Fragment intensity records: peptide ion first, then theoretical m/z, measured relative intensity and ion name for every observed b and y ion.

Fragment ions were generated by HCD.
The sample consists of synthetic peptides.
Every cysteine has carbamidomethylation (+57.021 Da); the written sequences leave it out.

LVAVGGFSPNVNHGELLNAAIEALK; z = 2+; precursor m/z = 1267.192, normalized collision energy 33
#1 (147.113,26) <y1>
#2 (213.160,75) <b2>
#3 (260.197,25) <y2>
#4 (284.197,100) <b3>
#5 (331.234,48) <y3>
#6 (383.265,12) <b4>
#7 (440.287,10) <b5>
#8 (460.277,36) <y4>
#9 (497.308,9) <b6>
#10 (573.361,20) <y5>
#11 (644.398,19) <y6>
#12 (715.435,18) <y7>
#13 (829.478,12) <y8>
#14 (901.992,23) <y17++>
#15 (942.562,13) <y9>
#16 (1055.646,11) <y10>
#17 (1076.063,12) <y21++>
#18 (1241.710,31) <y12>
#19 (1292.675,13) <b13>
#20 (1378.769,20) <y13>
#21 (1478.739,13) <b15>
#22 (1492.812,23) <y14>
#23 (1802.976,19) <y17>

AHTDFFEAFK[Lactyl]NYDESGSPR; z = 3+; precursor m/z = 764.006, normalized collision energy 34
#1 (175.119,64) <y1>
#2 (209.103,23) <b2>
#3 (272.172,27) <y2>
#4 (310.151,12) <b3>
#5 (416.225,17) <y4>
#6 (425.178,13) <b4>
#7 (503.257,43) <y5>
#8 (572.246,28) <b5>
#9 (632.300,52) <y6>
#10 (719.315,22) <b6>
#11 (747.327,77) <y7>
#12 (848.357,49) <b7>
#13 (910.390,57) <y8>
#14 (919.394,56) <b8>
#15 (1024.433,100) <y9>
#16 (1066.463,35) <b9>
#17 (1224.549,23) <y10>
#18 (1266.579,8) <b10>
#19 (1371.618,12) <y11>

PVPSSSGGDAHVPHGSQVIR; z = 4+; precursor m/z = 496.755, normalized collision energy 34
#1 (175.119,14) <y1>
#2 (197.128,22) <b2>
#3 (288.203,7) <y2>
#4 (377.212,2) <y10+++>
#5 (387.271,3) <y3>
#6 (398.725,11) <y7++>
#7 (400.891,3) <y11+++>
#8 (447.251,13) <y8++>
#9 (477.248,2) <y14+++>
#10 (496.725,3) <b11++>
#11 (496.785,2) <y9++>
#12 (506.259,4) <y15+++>
#13 (515.330,3) <y4>
#14 (533.250,1) <b17+++>
#15 (535.269,3) <y16+++>
#16 (564.280,1) <y17+++>
#17 (565.315,2) <y10++>
#18 (596.631,4) <y18+++>
#19 (600.833,4) <y11++>
#20 (602.362,4) <y5>
#21 (659.383,19) <y6>
#22 (686.858,3) <y13++>
#23 (715.368,8) <y14++>
#24 (758.884,8) <y15++>
#25 (796.442,6) <y7>
#26 (802.400,12) <y16++>
#27 (845.916,17) <y17++>
#28 (893.495,100) <y8>
#29 (992.564,9) <y9>
#30 (1129.623,2) <y10>